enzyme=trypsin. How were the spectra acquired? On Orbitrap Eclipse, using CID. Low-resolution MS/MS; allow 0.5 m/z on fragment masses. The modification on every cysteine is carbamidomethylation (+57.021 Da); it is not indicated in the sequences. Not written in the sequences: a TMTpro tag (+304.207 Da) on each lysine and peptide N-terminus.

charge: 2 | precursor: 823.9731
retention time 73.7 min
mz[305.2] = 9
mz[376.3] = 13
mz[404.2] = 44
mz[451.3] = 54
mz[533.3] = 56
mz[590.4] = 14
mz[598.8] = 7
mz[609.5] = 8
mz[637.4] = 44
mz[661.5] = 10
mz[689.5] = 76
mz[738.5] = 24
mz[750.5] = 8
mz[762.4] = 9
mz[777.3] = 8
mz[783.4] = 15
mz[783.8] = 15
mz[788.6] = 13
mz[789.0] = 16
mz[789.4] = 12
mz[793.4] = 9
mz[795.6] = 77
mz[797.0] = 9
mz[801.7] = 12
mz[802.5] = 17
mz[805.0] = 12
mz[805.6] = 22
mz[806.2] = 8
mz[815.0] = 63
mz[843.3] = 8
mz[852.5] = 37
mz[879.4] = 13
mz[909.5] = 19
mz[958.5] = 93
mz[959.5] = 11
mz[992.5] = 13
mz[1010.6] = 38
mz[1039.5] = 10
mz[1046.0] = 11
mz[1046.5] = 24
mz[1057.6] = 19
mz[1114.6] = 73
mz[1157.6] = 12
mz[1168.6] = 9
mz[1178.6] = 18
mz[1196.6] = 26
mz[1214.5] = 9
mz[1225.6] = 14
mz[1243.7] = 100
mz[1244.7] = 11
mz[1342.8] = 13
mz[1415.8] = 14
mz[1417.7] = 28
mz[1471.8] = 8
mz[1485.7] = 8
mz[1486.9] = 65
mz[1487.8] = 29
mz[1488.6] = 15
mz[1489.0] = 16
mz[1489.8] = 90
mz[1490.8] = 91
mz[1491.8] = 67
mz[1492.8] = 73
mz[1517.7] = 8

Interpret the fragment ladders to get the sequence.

The 2+ precursor at m/z 823.9731 corresponds to a neutral mass of 1645.932 Da.

Series: y; read from: C-terminus; start: water plus a proton (19.018):
y1 451.3: +432.3 = K(+304.21)
y2 637.4: +186.1 = W
y3 738.5: +101.1 = T
y4 795.6: +57.1 = G
y5 958.5: +162.9 = Y
y6 1057.6: +99.1 = V
y7 1114.6: +57.0 = G
y8 1243.7: +129.1 = E
Beyond the last y ion, up to the whole peptide (MH+): 403.2 = V with the terminal +304.21

The b-ion series, read from the N-terminus, with a start of 1.007 (one proton):
b1 404.2: +403.2 = V with the terminal +304.21
b2 533.3: +129.1 = E
b3 590.4: +57.1 = G
b4 689.5: +99.1 = V
b5 852.5: +163.0 = Y
b6 909.5: +57.0 = G
b7 1010.6: +101.1 = T
b8 1196.6: +186.0 = W
Subtracting water and the last b ion from MH+: 432.3 = K(+304.21)

It matches VEGVYGTWK, which is 1645.932 Da by calculation.

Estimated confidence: very strong, 99%
Fragment annotation: y1 (451.3), y2 (637.4), y3 (738.5), y4 (795.6), y5 (958.5), y6 (1057.6), y7 (1114.6), y8 (1243.7), b1 (404.2), b2 (533.3), b3 (590.4), b4 (689.5), b5 (852.5), b6 (909.5), b7 (1010.6), b8 (1196.6), b8²⁺ (598.8), y8-H2O (1225.6), b7-H2O (992.5), b8-H2O (1178.6), a1 (376.3), a8 (1168.6), precursor-H2O²⁺ (815.0), y5 13C (959.5), y8 13C (1244.7)